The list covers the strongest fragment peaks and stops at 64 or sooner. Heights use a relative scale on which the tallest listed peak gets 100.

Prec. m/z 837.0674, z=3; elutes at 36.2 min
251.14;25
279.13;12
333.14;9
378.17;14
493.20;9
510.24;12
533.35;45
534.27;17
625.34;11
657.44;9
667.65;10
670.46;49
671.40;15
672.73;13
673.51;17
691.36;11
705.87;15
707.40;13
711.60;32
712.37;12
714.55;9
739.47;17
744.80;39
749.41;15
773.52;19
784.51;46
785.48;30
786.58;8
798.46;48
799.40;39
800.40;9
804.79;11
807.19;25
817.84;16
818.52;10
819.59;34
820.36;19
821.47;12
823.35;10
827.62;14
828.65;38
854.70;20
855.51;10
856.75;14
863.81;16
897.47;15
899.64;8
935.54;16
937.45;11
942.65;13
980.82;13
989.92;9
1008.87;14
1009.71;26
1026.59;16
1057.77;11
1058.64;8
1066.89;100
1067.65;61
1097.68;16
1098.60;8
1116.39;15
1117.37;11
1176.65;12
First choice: N[Deamidated]YVN[Deamidated]GSTHHAVMVAEVQHGVTTR, strong
Calculated mass: 2508.1816 Da
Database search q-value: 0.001
Precursor neutral mass: 2508.180 Da
Explained peaks: y5 (533.35), y6 (670.46), y7 (798.46), y8 (897.47), y9 (1026.59), y10 (1097.68), y14(2+) (749.41), y17(3+) (625.34), y18(2+) (980.82), y20(3+) (711.60), y21(2+) (1116.39), y21(3+) (744.80), b2 (279.13), b3 (378.17), b4 (493.20), b12(2+) (657.44), b15(2+) (807.19), b16(2+) (856.75), a2 (251.14), y20(2+) or b20(2+) (1066.89), y5 M+1 (534.27), y6 M+1 (671.40), y10 M+1 (1098.60)

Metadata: The sample was sourced from Cutibacterium granulosum DSM 20700. Digested with trypsin. How were the spectra acquired? On Orbitrap Fusion Lumos, using CID. MS2 resolution: low (0.5 m/z tolerance).